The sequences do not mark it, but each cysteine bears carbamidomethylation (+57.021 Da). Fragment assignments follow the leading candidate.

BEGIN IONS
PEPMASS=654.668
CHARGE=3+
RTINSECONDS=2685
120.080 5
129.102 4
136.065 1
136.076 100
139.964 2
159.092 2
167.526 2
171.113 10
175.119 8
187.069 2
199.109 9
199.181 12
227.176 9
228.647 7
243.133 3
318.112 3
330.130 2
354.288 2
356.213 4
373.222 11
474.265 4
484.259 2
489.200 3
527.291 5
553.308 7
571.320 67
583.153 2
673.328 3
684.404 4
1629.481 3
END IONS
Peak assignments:
175.119 → y1 +R
373.222 → y3 +PT
474.265 → y4 +T
571.320 → y5 +P
684.404 → y6 +I
227.176 → b2 +IL
356.213 → b3 +E
553.308 → y5-H2O
673.328 → y12-NH3 2+
199.181 → a2
171.113 → AV internal
199.109 → PT internal
243.133 → LE internal
318.112 → MDA internal
330.130 → VDD internal
489.200 → ELMD internal
136.076 → immonium Y
Leading candidate: ILELMDAVDDYIPTPTR, 90%
Molecular formula: C87H140N20O29S
Matched intensity: 87%
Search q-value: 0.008
Order taken from the database: L4-Y11, P15-T16

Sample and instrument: The proteins had been digested by trypsin. Data were collected with HCD fragmentation on Q Exactive HF.